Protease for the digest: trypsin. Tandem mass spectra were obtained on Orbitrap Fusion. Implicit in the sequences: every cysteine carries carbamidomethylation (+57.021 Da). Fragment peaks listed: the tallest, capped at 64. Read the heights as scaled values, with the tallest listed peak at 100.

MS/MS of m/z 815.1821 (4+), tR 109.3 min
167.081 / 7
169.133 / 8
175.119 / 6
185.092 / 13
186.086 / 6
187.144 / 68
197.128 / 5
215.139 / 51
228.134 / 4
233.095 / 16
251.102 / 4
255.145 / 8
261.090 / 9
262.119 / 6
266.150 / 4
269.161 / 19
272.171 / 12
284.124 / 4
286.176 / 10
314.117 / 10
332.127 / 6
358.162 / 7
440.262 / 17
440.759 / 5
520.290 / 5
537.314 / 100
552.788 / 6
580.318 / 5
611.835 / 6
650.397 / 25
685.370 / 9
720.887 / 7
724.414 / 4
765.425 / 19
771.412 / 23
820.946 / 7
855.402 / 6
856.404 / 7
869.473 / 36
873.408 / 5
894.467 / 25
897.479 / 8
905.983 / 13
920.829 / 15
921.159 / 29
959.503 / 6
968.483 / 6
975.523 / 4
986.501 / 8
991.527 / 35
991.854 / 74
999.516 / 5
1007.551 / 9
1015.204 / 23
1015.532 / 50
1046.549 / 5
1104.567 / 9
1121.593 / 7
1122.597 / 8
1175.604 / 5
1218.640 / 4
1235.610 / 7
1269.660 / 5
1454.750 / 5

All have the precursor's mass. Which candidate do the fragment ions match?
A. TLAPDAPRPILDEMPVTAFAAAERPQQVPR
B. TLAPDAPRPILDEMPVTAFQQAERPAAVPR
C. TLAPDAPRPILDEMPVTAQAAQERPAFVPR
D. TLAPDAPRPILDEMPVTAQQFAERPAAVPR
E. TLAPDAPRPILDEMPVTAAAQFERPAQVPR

Answer: A
Matched b and y ions by option: 17 for A, 15 for B, 14 for C, 14 for D and 14 for E.

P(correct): 0.99
Fragment assignments:
175.12  y1
272.17  y2
724.41  y6
440.76  y7^2
611.84  y11^2
685.37  y12^2
720.89  y13^2
771.41  y14^2
820.95  y15^2
869.47  y16^2
999.52  y18^2
1218.64  y22^2
920.83  y25^3
991.53  y27^3
1015.20  y28^3
215.14  b2
286.18  b3
255.15  y2-NH3
1104.57  y20-H2O^2
197.13  b2-H2O
187.14  a2
284.12  int(APD)
358.16  int(LDE)
921.16  y25^3 isotope
991.85  y27^3 isotope
1015.53  y28^3 isotope
Probably co-isolated: EMAADNKILGQFNLEDIPPAPR/3 at m/z 813.75, with b2 261.09, b3 332.13, y4 440.26, y5 537.31, y6 650.40, y7 765.43, b8 873.41, y8 894.47, b9 986.50, y9 1007.55, y10 1121.59